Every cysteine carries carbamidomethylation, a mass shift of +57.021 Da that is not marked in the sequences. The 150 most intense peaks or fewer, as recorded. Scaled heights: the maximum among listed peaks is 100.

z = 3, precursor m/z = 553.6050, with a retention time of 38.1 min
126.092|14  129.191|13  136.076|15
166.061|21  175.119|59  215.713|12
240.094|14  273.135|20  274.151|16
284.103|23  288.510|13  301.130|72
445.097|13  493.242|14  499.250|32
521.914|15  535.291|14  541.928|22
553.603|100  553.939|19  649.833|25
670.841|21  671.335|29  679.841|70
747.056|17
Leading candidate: YHGPERTVGDESRR
Confidence: probable
Alternative assignments: none in contention
Theoretical neutral mass: 1657.7921 Da | Precursor neutral mass: 1657.793 Da | Residues whose order the peaks leave open: Y1-H2, G3-G9, E11-R13
Peak annotations:
553.603,p^3
301.130,b(2)
679.841,y(12)^2
175.119,y(1)
499.250,b(9)^2
671.335,y(12)-NH3^2
670.841,y(12)-H2O^2
273.135,a(2)
553.939,p^3 13C
274.151,y(4)^2
136.076,immonium Y

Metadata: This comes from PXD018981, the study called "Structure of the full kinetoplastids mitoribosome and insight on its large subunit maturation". The study covers Leishmania tarentolae and Trypanosoma cruzi cruzi. The digest was prepared with trypsin. Data were collected on Q Exactive.